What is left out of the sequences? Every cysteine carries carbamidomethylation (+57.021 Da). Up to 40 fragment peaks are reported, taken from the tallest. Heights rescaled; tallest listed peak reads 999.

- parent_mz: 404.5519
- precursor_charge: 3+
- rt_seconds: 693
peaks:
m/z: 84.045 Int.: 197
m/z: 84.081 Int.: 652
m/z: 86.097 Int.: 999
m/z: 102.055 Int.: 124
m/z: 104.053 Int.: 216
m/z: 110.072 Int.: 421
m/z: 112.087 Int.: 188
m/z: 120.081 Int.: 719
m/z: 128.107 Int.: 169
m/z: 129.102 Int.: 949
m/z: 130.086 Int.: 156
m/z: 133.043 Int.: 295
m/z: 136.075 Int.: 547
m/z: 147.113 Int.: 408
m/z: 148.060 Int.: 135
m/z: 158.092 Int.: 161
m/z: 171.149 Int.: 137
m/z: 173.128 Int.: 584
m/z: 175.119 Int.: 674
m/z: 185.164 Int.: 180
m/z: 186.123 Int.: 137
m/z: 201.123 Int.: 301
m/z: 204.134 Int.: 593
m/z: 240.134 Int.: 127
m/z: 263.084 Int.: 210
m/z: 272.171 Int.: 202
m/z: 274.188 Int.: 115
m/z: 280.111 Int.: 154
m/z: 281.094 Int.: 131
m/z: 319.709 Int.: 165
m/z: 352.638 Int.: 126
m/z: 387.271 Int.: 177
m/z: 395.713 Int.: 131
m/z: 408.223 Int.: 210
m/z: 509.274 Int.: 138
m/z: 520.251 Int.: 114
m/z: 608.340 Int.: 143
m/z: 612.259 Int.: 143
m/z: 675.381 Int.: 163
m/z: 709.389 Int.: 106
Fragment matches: 175.119 [y1]; 274.188 [y2]; 387.271 [y3]; 158.092 [y1-NH3]; 86.097 [immonium L/I]; 110.072 [immonium H]; 112.087 [immonium R-NH3]; 133.043 [immonium C(cam)]
What it could be: {"RHCNSGLLVR": "60%"}
Measured neutral mass: 1210.634 Da

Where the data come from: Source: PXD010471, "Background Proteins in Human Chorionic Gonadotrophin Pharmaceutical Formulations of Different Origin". The sample under study is from Homo sapiens. The protease here was trypsin. Mass spectrometer Q Exactive, fragmentation HCD.